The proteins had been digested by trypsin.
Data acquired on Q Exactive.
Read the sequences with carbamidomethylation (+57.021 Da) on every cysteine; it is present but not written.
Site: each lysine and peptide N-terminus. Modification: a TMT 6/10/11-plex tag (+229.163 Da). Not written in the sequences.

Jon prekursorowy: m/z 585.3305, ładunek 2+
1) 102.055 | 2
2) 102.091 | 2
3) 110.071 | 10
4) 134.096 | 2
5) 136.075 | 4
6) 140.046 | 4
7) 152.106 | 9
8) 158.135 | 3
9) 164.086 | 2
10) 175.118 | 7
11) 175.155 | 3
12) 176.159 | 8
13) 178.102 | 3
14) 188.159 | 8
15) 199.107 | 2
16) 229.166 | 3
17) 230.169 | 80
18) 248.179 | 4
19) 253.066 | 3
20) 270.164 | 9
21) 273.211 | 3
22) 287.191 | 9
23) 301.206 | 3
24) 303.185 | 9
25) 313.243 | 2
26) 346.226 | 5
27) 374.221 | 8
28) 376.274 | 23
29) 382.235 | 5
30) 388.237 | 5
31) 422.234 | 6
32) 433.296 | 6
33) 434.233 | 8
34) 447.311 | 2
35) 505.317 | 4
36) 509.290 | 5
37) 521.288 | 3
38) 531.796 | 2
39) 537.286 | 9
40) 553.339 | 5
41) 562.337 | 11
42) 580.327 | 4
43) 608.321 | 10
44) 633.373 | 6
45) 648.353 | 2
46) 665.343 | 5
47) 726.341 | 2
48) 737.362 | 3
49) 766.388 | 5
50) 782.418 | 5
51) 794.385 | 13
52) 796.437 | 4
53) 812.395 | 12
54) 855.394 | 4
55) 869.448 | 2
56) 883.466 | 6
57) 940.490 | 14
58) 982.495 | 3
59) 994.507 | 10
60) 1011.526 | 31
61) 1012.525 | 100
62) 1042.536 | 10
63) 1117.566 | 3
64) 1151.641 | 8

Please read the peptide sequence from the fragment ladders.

Precursor (2+) at m/z 585.3305: neutral mass 1168.646 Da.

The y-ion series, read from the C-terminus, with a start of 19.018 (water plus a proton):
y1 376.274: +357.256 = K(+229.16)
y2 433.296: +57.022 = G
y3 562.337: +129.041 = E
y5 782.418: +220.081 = perhaps G + Y (order unknown)
y6 883.466: +101.048 = T
Remainder from the last y ion to MH+: 286.19 = G with the terminal +229.16

b ladder, read from the N-terminal end, beginning with a proton (1.007):
b1 287.191: +286.184 = G with the terminal +229.16
b2 388.237: +101.046 = T
b4 608.321: +220.084 = perhaps G + Y (order unknown)
b5 737.362: +129.041 = E
b6 794.385: +57.023 = G
Delta mass, final b ion to full peptide (MH+ minus water): 357.26 = K(+229.16)

Putting the steps together: GT<220.084>EGK. This is not a full sequence.

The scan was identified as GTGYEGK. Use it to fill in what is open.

220.084 Da is GY, whose residues add up to 220.085.
Peptide mass: 1168.649 Da (calculated).

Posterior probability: 95%
Assigned peaks: y1 +K (376.274), y2 +G (433.296), y3 +E (562.337), y5 +GY (782.418), y6 +T (883.466), b1 +G (287.191), b2 +T (388.237), b4 +GY (608.321), b5 +E (737.362), b6 +G (794.385), a4 (580.327), a6 (766.388), imm E (102.055), imm Y (136.075), whole tag (230.169)